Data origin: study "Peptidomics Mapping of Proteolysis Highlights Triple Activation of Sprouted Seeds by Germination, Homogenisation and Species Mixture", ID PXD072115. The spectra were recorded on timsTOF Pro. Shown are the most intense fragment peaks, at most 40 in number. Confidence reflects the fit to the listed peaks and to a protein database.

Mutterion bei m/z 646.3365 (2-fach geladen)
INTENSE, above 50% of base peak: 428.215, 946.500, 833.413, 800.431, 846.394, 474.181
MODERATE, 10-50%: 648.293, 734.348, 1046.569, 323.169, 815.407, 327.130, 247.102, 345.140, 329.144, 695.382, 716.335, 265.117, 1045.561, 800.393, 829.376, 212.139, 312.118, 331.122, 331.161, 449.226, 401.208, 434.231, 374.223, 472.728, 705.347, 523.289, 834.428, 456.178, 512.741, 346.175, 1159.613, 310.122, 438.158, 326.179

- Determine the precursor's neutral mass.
  1290.658 Da, calculated as (m/z − 1.00728) × 2.

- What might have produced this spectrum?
  EYGRIDVLVNN
Confidence: 99%

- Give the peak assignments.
  247.102 = y2+, 346.175 = y3+, 734.348 = b6+, 833.413 = b7+, 946.500 = b8+, 1045.561 = b9+, 523.289 = b9++, 1159.613 = b10+, 329.144 = y3-NH3+, 716.335 = b6-H2O+, 815.407 = b7-H2O+, 265.117 = a2+

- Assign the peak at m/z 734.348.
  m/z 734.348 = b6+; the first 6 residues (EYGRID), charge 1+.